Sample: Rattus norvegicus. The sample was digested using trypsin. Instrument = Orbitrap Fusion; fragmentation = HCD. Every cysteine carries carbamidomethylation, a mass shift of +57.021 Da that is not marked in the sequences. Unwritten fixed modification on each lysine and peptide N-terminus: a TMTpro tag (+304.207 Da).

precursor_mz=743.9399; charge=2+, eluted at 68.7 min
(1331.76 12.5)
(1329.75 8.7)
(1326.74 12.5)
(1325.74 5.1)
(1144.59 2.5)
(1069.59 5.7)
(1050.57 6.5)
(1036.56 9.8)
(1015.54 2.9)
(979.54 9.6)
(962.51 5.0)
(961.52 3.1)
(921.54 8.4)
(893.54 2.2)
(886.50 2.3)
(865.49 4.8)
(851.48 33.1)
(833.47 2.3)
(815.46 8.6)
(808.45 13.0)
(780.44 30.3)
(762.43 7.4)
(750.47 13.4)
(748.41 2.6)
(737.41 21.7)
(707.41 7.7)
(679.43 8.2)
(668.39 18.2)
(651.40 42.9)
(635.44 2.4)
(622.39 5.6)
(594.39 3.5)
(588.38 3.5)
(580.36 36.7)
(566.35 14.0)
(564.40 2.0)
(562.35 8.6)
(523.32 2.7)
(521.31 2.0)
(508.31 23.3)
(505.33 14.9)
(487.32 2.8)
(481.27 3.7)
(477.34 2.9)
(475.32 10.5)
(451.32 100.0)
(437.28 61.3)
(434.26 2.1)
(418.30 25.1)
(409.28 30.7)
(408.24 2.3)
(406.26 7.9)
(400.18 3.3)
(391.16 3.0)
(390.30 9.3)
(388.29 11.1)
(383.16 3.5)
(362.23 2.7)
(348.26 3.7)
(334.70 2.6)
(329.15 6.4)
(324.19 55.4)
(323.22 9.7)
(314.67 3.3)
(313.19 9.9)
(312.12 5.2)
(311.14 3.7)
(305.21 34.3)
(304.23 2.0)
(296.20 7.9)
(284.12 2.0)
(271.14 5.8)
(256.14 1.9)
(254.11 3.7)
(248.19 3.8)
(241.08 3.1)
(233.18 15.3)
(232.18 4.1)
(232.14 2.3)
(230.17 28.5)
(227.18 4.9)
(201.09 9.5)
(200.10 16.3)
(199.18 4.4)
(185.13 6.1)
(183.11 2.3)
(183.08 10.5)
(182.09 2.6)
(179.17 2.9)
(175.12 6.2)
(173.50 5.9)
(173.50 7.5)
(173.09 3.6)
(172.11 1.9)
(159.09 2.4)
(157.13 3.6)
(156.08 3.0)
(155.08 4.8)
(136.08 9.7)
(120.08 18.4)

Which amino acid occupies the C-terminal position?
Lysine, i.e. K.

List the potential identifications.
LGFDAIDK 0.99

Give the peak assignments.
  120.08 immonium F
  305.21 cleaved tag
  390.30 a(1)
  391.16 internal GFDA
  418.30 b(1)
  451.32 y(1)
  475.32 b(2)
  566.35 y(2)
  594.39 a(3)
  622.39 b(3)
  679.43 y(3)
  737.41 b(4)
  750.47 y(4)
  808.45 b(5)
  865.49 y(5)
  893.54 a(6)
  921.54 b(6)
  1036.56 b(7)
  1069.59 y(7)

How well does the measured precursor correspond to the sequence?
Error -2.4 ppm vs. calculated m/z 743.9417.